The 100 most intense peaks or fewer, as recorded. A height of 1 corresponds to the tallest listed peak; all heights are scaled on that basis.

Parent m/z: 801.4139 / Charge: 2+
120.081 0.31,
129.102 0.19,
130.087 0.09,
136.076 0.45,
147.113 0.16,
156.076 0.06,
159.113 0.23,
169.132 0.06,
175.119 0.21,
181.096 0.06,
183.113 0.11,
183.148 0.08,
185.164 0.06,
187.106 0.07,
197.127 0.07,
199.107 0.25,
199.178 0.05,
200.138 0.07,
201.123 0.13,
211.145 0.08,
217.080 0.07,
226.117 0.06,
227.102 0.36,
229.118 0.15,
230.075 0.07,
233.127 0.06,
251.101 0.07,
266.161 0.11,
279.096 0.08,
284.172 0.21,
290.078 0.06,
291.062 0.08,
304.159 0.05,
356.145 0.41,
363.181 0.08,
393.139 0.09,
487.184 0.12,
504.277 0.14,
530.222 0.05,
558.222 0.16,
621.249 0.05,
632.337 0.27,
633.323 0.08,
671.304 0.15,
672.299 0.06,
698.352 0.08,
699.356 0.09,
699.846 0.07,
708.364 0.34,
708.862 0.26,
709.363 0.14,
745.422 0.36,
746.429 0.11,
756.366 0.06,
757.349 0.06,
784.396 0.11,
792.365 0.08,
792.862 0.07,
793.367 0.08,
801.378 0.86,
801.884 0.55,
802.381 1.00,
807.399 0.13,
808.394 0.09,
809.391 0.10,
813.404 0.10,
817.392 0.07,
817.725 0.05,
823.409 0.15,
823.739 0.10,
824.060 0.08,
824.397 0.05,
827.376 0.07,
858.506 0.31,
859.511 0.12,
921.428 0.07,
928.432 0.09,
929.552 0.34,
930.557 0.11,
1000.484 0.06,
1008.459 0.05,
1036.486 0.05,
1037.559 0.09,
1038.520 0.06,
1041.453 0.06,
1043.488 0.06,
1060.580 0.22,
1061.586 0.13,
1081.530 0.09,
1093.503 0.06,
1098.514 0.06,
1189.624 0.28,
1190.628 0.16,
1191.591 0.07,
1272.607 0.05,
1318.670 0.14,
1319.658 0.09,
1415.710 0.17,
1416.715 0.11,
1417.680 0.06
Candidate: SVPEEMALLQSLER
Confidence: 99%
Monoisotopic mass: 1600.8131 Da | Precursor error: +0.1 ppm | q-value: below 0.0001 | Observed mass: 1600.813 Da | Residues the ladder does not order: S1-V2, S11-L12
What each peak is: 175.119 -> y1, 304.159 -> y2, 504.277 -> y4, 632.337 -> y5, 745.422 -> y6, 858.506 -> y7, 929.552 -> y8, 1060.580 -> y9, 1189.624 -> y10, 1318.670 -> y11, 1415.710 -> y12, 708.364 -> y12^2, 187.106 -> b2, 699.356 -> y12-H2O^2, 699.846 -> y12-NH3^2, 1081.530 -> b10-NH3, 159.113 -> a2, 356.145 -> int PEE, 487.184 -> int PEEM, 558.222 -> int PEEMA, 671.304 -> int PEEMAL, 708.862 -> y12^2 13C, 709.363 -> y12^2 13C2, 746.429 -> y6 13C, 859.511 -> y7 13C, 930.557 -> y8 13C, 1061.586 -> y9 13C, 1190.628 -> y10 13C, 1416.715 -> y12 13C

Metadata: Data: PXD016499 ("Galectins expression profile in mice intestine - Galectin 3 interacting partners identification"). Sample organism: Mus musculus. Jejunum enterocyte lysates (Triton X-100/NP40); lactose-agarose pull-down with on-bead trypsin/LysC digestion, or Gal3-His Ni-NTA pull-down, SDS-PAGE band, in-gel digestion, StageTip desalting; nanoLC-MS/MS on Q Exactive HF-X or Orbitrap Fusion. Sample conditions: strain: C57BL/6; material: jejunum enterocytes. Enzymatic digestion was performed using trypsin. Fragmented using HCD.